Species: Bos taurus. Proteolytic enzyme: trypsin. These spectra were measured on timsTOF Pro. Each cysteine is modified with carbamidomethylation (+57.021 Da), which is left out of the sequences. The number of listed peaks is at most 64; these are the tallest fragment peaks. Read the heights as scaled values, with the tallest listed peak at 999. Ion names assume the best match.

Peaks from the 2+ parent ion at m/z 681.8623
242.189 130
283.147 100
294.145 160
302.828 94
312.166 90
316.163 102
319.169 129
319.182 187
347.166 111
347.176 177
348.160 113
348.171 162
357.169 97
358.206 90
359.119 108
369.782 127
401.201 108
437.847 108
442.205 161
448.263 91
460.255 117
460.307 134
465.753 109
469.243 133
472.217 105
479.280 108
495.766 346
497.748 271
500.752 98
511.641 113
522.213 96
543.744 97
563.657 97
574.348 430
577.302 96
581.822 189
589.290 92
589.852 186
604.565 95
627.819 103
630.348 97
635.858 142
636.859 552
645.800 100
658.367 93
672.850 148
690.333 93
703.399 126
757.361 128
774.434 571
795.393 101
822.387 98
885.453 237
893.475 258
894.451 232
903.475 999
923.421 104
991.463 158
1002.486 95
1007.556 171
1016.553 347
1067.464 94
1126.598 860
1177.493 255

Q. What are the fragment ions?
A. 460.31 y4+ | 574.35 y5+ +N | 703.40 y6+ +E | 774.43 y7+ +A | 903.48 y8+ +E | 1016.55 y9+ +L | 347.18 b3+ +FAQ | 460.26 b4+ +L | 589.29 b5+ +E | 885.45 y8-H2O+ | 1126.60 y10-H2O+ | 319.18 a3+ | 672.85 p-H2O++

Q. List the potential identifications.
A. {"FAQLEAENSILK": "99%"}

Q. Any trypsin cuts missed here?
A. Zero.

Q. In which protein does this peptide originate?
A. A-kinase anchoring protein 9 (AKAP9, A0A3Q1MK49), residues 923 to 934.

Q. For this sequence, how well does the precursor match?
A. Calc. m/z 681.8668, error -6.6 ppm.